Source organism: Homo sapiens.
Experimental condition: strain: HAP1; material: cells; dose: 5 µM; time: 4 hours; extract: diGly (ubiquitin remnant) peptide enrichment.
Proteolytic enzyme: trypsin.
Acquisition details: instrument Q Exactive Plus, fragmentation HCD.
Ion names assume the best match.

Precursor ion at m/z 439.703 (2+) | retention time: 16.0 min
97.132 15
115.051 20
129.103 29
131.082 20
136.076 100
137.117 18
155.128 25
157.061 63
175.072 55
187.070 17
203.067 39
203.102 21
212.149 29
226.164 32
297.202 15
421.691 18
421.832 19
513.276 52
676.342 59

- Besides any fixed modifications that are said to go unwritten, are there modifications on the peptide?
  Yes. Modification(s): a heavy SILAC label on K8.

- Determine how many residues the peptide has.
  The peptide is 8 residues long.

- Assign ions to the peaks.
  * 155.128 = y1 +K(+8.01)
* 226.164 = y2 +A
* 297.202 = y3 +A
* 513.276 = y5 +SE
* 676.342 = y6 +Y
* 203.067 = b2 +SD
* 137.117 = y1-H2O
* 175.072 = a2
* 136.076 = imm. Y

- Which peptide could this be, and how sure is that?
  * SDYSEAAK(+8.01) (99%)

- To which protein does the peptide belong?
  DNA-dependent protein kinase catalytic subunit (PRKDC, P78527), residues 2963 to 2970.

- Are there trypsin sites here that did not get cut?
  None.